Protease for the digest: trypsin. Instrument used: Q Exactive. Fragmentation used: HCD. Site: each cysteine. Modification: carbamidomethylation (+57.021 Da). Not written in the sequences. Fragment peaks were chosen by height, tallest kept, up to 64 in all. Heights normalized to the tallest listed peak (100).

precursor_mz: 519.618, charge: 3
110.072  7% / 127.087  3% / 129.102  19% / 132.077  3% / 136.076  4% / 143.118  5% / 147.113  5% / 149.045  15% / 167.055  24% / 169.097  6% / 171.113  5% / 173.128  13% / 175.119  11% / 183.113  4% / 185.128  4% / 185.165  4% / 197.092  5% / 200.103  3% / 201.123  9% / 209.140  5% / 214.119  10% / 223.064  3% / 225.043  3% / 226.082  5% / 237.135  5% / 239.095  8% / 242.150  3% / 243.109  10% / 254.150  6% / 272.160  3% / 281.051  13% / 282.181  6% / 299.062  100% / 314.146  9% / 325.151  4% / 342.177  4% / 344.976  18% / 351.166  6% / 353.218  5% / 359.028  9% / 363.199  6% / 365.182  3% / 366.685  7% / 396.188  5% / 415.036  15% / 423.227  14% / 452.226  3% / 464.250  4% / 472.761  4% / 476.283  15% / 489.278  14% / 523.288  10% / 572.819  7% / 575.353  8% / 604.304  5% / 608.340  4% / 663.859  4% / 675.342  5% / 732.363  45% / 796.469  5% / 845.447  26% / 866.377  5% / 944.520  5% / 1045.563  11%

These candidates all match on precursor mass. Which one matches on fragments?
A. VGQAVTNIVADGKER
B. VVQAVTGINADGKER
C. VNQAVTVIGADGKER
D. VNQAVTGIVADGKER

Chosen: C (VNQAVTVIGADGKER). Matches among the b and y ions: 4 for A, 4 for B, 16 for C and 12 for D.

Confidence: 99%
Fragment ions: {"732.363": "y7+", "845.447": "y8+", "423.227": "y8++", "489.278": "y4+", "175.119": "y1+", "1045.563": "y10+", "214.119": "b2+", "523.288": "y10++", "314.146": "internal NQA", "572.819": "y11++", "366.685": "y7++", "254.150": "internal AVT-H2O", "944.520": "y9+", "197.092": "b2-NH3+", "396.188": "b4-NH3+", "675.342": "y6+", "604.304": "y5+", "325.151": "b3-NH3+", "472.761": "y9++", "608.340": "y12++", "342.177": "b3+", "663.859": "y13-NH3++", "464.250": "y9-NH3++", "272.160": "internal AVT", "242.150": "internal IGA"}
Probable co-eluting peptide: HVTNNEGNLVITSR [z=3] - b2+ 237.135, y3+ 363.199, b4+ 452.226, y4+ 476.283, y5+ 575.353, b8+ 866.377